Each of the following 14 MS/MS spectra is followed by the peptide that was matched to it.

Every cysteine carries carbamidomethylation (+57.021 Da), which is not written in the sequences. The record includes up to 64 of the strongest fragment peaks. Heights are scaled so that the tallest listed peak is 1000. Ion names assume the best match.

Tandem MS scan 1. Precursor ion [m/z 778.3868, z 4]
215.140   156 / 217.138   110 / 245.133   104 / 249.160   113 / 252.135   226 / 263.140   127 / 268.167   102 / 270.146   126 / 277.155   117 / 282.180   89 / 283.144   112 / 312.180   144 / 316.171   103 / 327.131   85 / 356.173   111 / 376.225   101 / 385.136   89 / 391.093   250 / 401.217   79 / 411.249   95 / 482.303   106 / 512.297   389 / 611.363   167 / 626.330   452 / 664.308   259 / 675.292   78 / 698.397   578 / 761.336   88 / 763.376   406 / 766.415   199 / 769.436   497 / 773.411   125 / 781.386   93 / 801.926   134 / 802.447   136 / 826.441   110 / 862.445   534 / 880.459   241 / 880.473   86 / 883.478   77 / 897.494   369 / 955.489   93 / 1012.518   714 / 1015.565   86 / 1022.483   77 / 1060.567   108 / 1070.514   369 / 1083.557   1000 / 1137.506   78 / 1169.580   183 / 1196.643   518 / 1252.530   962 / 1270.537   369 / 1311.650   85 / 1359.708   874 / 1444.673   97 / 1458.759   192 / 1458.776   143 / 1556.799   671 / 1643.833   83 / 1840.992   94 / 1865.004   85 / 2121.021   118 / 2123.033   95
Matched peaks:
1083.557  y10
1252.530  b12-18
1359.708  y12
1012.518  y9
698.397  y6
862.445  b9-18
1196.643  y11
769.436  y7
763.376  b8-18
512.297  y4
897.494  y8
1270.537  b12
664.308  b7-18
391.093  CDD internal
880.459  b9
252.135  PAT-18 internal
611.363  y5
215.140  TL internal
312.180  y2
1458.776  y13
263.140  VY internal
270.146  PAT internal
277.155  YL internal
249.160  YL-28 internal
482.303  PATLV internal
376.225  LVY internal
411.249  y3
1840.992  y17
781.386  b8
761.336  b15-18(2+)
327.131  b4-18
675.292  b13-18(2+)
1137.506  b11-18
1022.483  b10-18
Best hit: EGGTVTHVVCDDPATLVYLADQASVTVHR [confident, 99%]
Backbone bonds with an ion: 15 of 28
Precursor neutral mass: 3109.518 Da
Order taken from the database: E1-V8, C10-D12, P13-L16, H28-R29

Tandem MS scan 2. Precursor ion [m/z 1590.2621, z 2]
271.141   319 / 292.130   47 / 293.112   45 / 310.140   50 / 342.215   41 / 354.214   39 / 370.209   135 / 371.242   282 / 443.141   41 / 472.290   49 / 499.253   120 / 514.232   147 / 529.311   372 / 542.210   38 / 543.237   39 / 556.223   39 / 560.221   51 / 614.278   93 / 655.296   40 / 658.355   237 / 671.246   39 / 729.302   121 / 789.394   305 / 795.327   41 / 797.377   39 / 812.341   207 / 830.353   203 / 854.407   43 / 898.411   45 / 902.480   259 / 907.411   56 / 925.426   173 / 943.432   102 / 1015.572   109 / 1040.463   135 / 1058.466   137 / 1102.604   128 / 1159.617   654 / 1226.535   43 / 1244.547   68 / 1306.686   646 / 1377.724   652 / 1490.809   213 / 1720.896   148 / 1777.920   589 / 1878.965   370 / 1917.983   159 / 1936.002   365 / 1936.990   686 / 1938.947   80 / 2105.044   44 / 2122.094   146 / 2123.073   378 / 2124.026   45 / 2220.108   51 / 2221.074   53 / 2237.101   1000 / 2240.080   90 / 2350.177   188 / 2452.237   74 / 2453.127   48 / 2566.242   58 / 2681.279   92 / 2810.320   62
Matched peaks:
2237.101  y21
1936.990  y19 isotope
1159.617  y11
1377.724  y13
1306.686  y12
1777.920  y17
529.311  y5
1878.965  y18
1936.002  y19
271.141  b3
789.394  y7
371.242  y3
902.480  y8
658.355  y6
1490.809  y14
812.341  b8-18
830.353  b8
2350.177  y22
925.426  b9-18
1917.983  y19-18
1720.896  y16
1058.466  b10
370.209  b4
1040.463  b10-18
1102.604  y10
729.302  b7
499.253  b5
1015.572  y9
943.432  b9
614.278  b6
2681.279  y25
1244.547  b11
2810.320  y26
2566.242  y24
472.290  y4
292.130  FGS internal
2105.044  y20-17
1226.535  b11-18
342.215  a4
354.214  y3-17
Best hit: AAQVEDDTIDWGTGETLAFGSLLMEGTPVR [confident, 99%]
Backbone bonds with an ion: 24 of 29
Precursor neutral mass: 3178.510 Da
Order taken from the database: A1-Q3, E15-T16, P28-R30

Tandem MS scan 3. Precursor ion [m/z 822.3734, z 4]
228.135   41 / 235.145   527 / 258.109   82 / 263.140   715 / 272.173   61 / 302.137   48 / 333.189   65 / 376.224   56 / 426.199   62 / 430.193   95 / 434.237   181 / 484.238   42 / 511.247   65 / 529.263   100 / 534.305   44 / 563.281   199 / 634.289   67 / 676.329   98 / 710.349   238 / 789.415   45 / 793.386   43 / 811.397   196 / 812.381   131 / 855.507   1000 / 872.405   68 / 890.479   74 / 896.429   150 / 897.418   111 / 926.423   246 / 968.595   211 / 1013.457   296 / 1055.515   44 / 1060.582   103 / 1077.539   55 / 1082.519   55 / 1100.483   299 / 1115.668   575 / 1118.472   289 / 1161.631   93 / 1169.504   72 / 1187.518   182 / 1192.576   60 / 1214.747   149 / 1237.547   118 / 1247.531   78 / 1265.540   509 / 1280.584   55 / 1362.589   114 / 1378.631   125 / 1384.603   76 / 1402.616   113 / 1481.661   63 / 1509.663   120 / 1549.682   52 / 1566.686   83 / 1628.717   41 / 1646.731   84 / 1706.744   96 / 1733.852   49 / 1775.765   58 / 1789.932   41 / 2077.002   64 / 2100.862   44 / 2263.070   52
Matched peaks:
263.140  b2
235.145  a2
1100.483  y10
1013.457  y9
926.423  y8
710.349  y6
563.281  y5
811.397  y7
1187.518  y11
434.237  y4
1402.616  y14
1646.731  y16
1384.603  y14-18
1169.504  y11-18
333.189  y3
426.199  PGGVD internal
376.224  b3
1549.682  y15
793.386  y7-18
1628.717  y16-18
Best hit: YVIPGGVDAHTHMDFPFGGTSSSDTFETGTR [confident, 99%]
Backbone bonds with an ion: 14 of 30
Precursor neutral mass: 3285.464 Da
Order taken from the database: Y1-V2, P4-F15, G18-T20, G29-R31

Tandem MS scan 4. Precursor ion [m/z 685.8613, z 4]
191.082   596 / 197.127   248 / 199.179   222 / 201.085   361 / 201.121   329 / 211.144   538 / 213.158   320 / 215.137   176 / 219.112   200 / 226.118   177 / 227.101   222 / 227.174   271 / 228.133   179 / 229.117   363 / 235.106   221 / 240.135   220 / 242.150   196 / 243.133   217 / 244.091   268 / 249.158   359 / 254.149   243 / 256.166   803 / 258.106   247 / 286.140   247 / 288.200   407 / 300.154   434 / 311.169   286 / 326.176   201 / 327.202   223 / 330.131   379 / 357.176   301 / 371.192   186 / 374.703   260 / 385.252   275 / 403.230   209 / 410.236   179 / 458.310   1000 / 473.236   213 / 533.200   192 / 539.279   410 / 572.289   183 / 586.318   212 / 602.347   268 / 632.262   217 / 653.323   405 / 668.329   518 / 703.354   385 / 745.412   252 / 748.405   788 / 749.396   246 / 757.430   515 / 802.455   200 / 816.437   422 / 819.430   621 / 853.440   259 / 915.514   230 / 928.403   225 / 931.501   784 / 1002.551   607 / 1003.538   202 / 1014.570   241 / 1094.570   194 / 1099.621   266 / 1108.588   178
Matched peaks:
816.437  y8
703.354  y7
1099.621  y11
915.514  y9
928.403  b10
632.262  b6
533.200  b5
Best hit: SDVCAVPAAGIVAEAMVALVLADAVAEK [fairly confident, 90%]
Backbone bonds with an ion: 7 of 27
Precursor neutral mass: 2739.416 Da
Order taken from the database: S1-A5, P7-G10, I11-V17, A18-L19, A22-K28

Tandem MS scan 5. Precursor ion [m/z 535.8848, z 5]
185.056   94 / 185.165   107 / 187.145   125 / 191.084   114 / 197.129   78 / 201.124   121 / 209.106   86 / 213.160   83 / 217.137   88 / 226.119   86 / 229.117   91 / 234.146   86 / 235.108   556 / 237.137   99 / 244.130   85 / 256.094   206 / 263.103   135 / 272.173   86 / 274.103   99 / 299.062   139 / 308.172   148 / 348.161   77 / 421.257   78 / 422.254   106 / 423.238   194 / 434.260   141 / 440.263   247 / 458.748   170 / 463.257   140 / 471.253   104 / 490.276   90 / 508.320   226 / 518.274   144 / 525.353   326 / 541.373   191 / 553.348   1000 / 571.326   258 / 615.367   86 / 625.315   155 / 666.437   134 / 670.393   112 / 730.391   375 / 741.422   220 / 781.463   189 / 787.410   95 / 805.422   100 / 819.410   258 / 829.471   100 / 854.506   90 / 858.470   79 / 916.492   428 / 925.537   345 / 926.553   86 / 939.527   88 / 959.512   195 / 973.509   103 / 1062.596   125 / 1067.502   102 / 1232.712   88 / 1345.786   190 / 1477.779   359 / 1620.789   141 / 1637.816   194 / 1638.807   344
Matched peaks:
553.348  b5
730.391  y15-18(2+)
1477.779  y15
1638.807  y16 isotope
525.353  a5
819.410  y16(2+)
571.326  y5
440.263  b4
741.422  y7
256.094  DSA-18 internal
423.238  b4-17
1637.816  y16
781.463  b7
308.172  AVH internal
434.260  y4
1620.789  y16-17
666.437  b6
670.393  y6
422.254  b4-18
274.103  DSA internal
237.137  b2-17
854.506  y8
939.527  b9
234.146  y2
421.257  LAVH internal
Best hit: RPVSLLDSAVCGGSHDGLLAVHSLSK [confident, 99%]
Backbone bonds with an ion: 13 of 25
Precursor neutral mass: 2674.388 Da
Order taken from the database: R1-S4, S8-A9, G12-L18, S23-L24, S25-K26

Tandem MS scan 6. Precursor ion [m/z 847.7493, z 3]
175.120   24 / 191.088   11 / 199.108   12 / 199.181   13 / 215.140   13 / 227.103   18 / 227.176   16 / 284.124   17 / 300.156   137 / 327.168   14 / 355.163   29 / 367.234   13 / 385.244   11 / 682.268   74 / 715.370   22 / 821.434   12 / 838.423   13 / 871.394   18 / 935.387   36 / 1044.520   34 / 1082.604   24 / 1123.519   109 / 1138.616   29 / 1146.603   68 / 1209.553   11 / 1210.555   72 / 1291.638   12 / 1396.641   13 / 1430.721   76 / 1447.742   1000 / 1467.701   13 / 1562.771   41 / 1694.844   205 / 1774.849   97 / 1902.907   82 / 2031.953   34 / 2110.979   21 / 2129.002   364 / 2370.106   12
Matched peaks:
1447.742  y13
2129.002  y20
300.156  b3
1774.849  y16
1902.907  y18
1430.721  y13-17
1562.771  y14
2031.953  y19
355.163  PEGA internal
1138.616  y10
175.120  y1
715.370  y13-18(2+)
2110.979  y20-18
227.103  PE internal
284.124  PEG internal
199.108  PE-28 internal
Best hit: GIELPEGAPDDPPDRETVHGLGNR [fairly confident, 90%]
Backbone bonds with an ion: 9 of 23
Precursor neutral mass: 2540.226 Da
Order taken from the database: G1-E3, G7-A8, P9-D10, P12-D14, R15-N23

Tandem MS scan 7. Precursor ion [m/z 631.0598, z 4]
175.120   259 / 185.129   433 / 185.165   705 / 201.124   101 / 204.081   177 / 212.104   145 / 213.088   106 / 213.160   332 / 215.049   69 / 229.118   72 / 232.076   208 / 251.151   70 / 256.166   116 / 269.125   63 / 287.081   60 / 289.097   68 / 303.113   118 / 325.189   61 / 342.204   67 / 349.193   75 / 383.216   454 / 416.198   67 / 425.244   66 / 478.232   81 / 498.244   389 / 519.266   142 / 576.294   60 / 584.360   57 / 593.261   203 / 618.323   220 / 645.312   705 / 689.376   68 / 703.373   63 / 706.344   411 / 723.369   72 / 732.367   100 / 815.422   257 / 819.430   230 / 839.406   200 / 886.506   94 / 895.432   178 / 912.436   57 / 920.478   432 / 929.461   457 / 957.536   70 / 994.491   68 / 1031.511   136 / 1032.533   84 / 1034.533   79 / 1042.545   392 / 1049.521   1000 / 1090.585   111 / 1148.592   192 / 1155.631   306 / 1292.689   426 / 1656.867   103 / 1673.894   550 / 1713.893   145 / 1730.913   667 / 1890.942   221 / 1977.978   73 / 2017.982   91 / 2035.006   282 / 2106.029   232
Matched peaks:
645.312  y5
1730.913  y16
1673.894  y15
929.461  y8
383.216  y3
185.129  b2
1292.689  y11
1042.545  y9
498.244  y4
1155.631  y10
2035.006  y19
175.120  y1
815.422  y7
2106.029  y20
1890.942  y17
232.076  AC internal
204.081  AC-28 internal
1713.893  y16-17
212.104  GPG internal
519.266  PGNLH internal
303.113  AAC internal
256.166  b3
1656.867  y15-17
2017.982  y19-17
1977.978  y18
251.151  LH internal
289.097  CAG internal
416.198  b4
269.125  PGN internal
912.436  y8-17
Best hit: LAACAGSCGPGNLHLINGLFDAHR [confident, 99%]
Backbone bonds with an ion: 17 of 23
Precursor neutral mass: 2520.210 Da
Order taken from the database: L1-A2, P10-L13, G18-L19, A22-H23

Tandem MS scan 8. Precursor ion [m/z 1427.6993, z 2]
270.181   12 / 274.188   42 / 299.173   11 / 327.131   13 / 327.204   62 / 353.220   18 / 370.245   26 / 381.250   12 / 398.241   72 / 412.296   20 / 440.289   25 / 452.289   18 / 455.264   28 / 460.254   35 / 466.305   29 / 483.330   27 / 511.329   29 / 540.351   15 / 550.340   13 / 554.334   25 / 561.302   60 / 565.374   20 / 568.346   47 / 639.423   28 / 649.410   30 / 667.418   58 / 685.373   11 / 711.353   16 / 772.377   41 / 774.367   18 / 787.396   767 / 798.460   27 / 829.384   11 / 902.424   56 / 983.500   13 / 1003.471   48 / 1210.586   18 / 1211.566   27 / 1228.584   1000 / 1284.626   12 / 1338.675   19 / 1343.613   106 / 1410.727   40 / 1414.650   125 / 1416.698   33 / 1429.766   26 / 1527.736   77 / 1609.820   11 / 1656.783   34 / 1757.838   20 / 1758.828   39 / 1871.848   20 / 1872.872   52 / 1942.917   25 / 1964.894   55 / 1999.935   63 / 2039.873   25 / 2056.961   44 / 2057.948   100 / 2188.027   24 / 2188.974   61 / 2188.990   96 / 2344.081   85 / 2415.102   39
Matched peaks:
1228.584  y11
787.396  y7
1414.650  y13
1343.613  y12
2057.948  y20 isotope
2344.081  y23
1527.736  y14
1999.935  y19
327.204  b4
561.302  y5
667.418  b8
902.424  y8
1003.471  y9
568.346  b7
2056.961  y20
274.188  y2
2415.102  y24
1758.828  y16 isotope
460.254  y4
1656.783  y15
649.410  b8-18
511.329  b6
639.423  a8
1211.566  y11-17
483.330  a6
798.460  b9
1942.917  y18
440.289  b5
1871.848  y17
412.296  a5
1757.838  y16
1210.586  y11-18
540.351  a7
550.340  b7-18
270.181  b3
299.173  GLAG internal
Best hit: GVIGLAGVMGGANTEIADPQTDPETGEVR [confident, 99%]
Backbone bonds with an ion: 22 of 28
Precursor neutral mass: 2853.384 Da
Order taken from the database: G1-I3, P19-Q20, P23-E24, G26-E27, V28-R29

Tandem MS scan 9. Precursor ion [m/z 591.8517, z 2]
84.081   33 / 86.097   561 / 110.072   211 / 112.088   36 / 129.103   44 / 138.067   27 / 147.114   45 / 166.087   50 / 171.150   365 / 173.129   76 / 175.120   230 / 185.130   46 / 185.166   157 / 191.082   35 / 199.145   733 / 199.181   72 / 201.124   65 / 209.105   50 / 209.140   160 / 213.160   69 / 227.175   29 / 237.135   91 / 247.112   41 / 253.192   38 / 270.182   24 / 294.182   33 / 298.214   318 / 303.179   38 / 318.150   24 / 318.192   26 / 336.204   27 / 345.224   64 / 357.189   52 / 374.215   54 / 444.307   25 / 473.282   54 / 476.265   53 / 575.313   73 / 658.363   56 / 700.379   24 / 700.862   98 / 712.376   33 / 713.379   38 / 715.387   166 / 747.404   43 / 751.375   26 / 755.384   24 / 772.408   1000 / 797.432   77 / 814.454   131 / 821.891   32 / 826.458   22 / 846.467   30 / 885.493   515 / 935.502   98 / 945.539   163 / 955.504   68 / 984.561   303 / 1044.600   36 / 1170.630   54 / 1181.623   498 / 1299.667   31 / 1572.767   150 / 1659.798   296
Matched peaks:
772.408  y8
199.145  b2
86.097  imm L/I
885.493  y9
171.150  a2
298.214  b3
984.561  y10
175.120  y1
715.387  y7
185.166  VL-28 internal
213.160  VL internal
658.363  y6
473.282  y4
374.215  y3
357.189  y3-17
303.179  y2
112.088  imm R-17
270.182  VLG internal
755.384  y8-17
Best hit: VVVLGGGQVAQR [confident, 99%]
Backbone bonds with an ion: 9 of 11
Precursor neutral mass: 1181.689 Da
Order taken from the database: G7-Q8

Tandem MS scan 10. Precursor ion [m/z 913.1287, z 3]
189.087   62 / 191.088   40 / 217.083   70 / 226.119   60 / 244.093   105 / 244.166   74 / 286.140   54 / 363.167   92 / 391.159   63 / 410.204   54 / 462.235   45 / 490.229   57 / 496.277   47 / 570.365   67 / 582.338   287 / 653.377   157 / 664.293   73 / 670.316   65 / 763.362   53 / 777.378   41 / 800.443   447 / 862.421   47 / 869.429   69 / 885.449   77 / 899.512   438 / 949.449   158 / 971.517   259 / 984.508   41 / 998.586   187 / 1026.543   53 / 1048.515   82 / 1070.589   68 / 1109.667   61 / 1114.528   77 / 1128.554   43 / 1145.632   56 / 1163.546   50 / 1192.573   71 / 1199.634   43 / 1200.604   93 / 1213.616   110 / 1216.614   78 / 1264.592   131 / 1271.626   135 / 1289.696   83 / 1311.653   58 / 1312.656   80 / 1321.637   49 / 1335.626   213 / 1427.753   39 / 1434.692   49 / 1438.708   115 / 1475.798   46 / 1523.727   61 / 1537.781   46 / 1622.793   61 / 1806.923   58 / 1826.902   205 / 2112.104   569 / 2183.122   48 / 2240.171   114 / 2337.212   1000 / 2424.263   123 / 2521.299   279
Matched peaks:
2337.212  y25
2112.104  y22
800.443  y8
899.512  y9
582.338  y6
2521.299  y27
998.586  y10
653.377  y7
2424.263  y26
2240.171  y24
1289.696  y13
217.083  b2
189.087  a2
226.119  PGA internal
1145.632  y11
410.204  PSPGA internal
286.140  a3
2183.122  y23
1475.798  y15
Best hit: SEPSPGAPGRPGGDSVGSFVVFAPGVGPR [confident, 99%]
Backbone bonds with an ion: 14 of 28
Precursor neutral mass: 2736.364 Da
Order taken from the database: S1-E2, P8-D14, S15-V16, G17-S18, P24-R29

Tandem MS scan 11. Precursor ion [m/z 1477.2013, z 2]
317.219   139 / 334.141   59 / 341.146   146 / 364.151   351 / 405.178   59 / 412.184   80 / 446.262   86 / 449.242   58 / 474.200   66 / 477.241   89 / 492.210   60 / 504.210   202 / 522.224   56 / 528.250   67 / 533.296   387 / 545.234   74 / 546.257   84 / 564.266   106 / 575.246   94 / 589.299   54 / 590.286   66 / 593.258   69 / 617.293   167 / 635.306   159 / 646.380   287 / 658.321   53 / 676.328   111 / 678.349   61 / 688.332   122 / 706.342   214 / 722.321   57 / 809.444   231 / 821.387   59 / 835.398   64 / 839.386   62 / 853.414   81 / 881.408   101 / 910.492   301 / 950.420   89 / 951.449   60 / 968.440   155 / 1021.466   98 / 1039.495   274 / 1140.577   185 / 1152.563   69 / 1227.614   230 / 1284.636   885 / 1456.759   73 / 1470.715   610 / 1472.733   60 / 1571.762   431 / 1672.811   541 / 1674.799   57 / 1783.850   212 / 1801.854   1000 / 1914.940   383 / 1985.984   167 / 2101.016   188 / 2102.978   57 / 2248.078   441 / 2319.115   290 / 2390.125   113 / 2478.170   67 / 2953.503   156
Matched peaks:
1801.854  y16
1284.636  y12
1470.715  y13
1672.811  y15
2248.078  y20
1571.762  y14
533.296  y5
1914.940  y17
364.151  b3
910.492  y8
2319.115  y21
646.380  y6
809.444  y7
1227.614  y11
706.342  b7
1783.850  y16-18
2101.016  y19
1140.577  y10
617.293  b6-18
1985.984  y18
635.306  b6
968.440  b9
317.219  y3
688.332  b7-18
564.266  b5
1021.466  b10-18
950.420  b9-18
477.241  b4
446.262  y4
546.257  b5-18
853.414  b8
1152.563  b11
835.398  b8-18
678.349  a7
405.178  AAFD internal
334.141  AFD internal
449.242  a4
Best hit: AEYLSAAFDAIETTWGSTETYLSEGLK [confident, 99%]
Backbone bonds with an ion: 21 of 26
Precursor neutral mass: 2952.388 Da
Order taken from the database: A1-Y3, T18-E19, G25-K27

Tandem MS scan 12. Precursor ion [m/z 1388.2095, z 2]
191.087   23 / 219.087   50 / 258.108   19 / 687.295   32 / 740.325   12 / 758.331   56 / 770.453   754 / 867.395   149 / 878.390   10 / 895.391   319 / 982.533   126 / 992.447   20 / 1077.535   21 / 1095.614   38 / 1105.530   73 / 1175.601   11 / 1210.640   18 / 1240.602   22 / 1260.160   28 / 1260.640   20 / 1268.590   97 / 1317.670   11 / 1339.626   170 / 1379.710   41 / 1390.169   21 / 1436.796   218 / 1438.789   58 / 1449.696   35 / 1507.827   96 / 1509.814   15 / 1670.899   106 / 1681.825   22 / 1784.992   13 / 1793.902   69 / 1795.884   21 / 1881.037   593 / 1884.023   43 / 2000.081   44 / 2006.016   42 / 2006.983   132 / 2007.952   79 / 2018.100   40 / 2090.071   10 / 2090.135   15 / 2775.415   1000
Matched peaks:
2775.415  parent
770.453  y8
1881.037  y18
895.391  b10
1436.796  y14
1339.626  b14
867.395  a10
982.533  y10
1670.899  y16
1268.590  b13
1507.827  y15
1105.530  b12
1793.902  b18
758.331  b9
2000.081  y19-18
1379.710  parent-17(2+)
2018.100  y19
1095.614  y11
687.295  b8
1240.602  a13
1077.535  a12
992.447  b11
258.108  b3
740.325  b9-18
Best hit: AADVSGGEAHPIYAPMLLPDPATAAALR [fairly confident, 90%]
Backbone bonds with an ion: 11 of 27
Precursor neutral mass: 2774.404 Da
Order taken from the database: A1-D3, V4-E8, P15-L17, P19-D20, P21-R28

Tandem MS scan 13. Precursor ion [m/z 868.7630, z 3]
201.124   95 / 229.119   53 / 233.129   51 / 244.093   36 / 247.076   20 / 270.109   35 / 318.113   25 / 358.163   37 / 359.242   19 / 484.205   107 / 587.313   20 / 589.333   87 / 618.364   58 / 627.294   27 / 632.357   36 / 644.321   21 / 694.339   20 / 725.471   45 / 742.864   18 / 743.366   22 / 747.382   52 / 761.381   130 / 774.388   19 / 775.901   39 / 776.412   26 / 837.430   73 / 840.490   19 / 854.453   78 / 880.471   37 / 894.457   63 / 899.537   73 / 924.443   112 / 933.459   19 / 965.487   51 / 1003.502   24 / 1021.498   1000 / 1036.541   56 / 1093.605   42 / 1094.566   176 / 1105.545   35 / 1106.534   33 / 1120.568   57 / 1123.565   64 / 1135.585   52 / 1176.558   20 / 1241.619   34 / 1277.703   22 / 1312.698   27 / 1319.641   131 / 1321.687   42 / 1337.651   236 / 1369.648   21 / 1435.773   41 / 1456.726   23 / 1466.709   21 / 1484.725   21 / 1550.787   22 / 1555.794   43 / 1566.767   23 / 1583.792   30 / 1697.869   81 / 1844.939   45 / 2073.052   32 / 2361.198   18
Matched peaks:
1021.498  y9
1337.651  b12
1319.641  b12-18
761.381  y7
924.443  y8
484.205  PGDVD internal
589.333  y5
854.453  b7
837.430  b7-17
1123.565  b10
1120.568  y10
1555.794  a14
244.093  b2
270.109  PGD internal
1105.545  b10-18
1106.534  b10-17
1583.792  b14
627.294  b5-17
1456.726  a13
1566.767  b14-17
743.366  y7-18
1484.725  b13
644.321  b5
1466.709  b13-18
359.242  y3
742.864  b13(2+)
2361.198  y21
Best hit: QDPFRPLPGDVDFVPYGDTEALR [confident, 99%]
Backbone bonds with an ion: 11 of 22
Precursor neutral mass: 2603.267 Da
Order taken from the database: Q1-D2, P3-R5, P6-L7, P8-D10, V11-D12, G17-D18, T19-E20, A21-R23

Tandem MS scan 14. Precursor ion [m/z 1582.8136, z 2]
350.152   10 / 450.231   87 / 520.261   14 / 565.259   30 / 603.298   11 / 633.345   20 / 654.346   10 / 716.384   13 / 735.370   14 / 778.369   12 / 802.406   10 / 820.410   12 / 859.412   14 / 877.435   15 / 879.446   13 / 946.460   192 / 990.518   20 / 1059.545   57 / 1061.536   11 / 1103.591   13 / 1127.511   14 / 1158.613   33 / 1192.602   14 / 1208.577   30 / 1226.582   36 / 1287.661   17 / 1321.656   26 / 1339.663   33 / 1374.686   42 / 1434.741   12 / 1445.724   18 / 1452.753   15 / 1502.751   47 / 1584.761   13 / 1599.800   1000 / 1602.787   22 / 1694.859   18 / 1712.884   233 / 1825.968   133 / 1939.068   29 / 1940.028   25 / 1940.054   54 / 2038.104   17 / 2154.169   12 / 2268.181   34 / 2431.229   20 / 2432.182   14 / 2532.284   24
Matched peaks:
1599.800  y16
1712.884  y17
946.460  y9
1825.968  y18
450.231  y4
1059.545  y10
1502.751  y15
1374.686  y13
1226.582  b11
2268.181  y22
1339.663  b12
1158.613  y11
1208.577  b11-18
565.259  y5
1939.068  y19
1321.656  b12-18
2532.284  y24
2431.229  y23
633.345  b6
1445.724  y14
1287.661  y12
2038.104  y20
1452.753  b13
1127.511  b10
520.261  b5
735.370  y7
716.384  b7-18
879.446  b8-18
1434.741  b13-18
350.152  b3
Best hit: FAMLGLTYDDVLLLPGASEVLPNAVDTSSR [confident, 99%]
Backbone bonds with an ion: 20 of 29
Precursor neutral mass: 3163.613 Da
Order taken from the database: F1-M3, L4-G5, P22-N23, A24-V25, T27-R30

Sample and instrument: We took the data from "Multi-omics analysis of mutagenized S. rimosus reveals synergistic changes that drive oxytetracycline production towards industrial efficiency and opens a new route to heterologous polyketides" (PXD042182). This one is from Streptomyces rimosus subsp. rimosus. enzyme=trypsin. Mass spectrometer used: Q Exactive HF. The software merged each recognised isotope cluster into one peak at charge 1.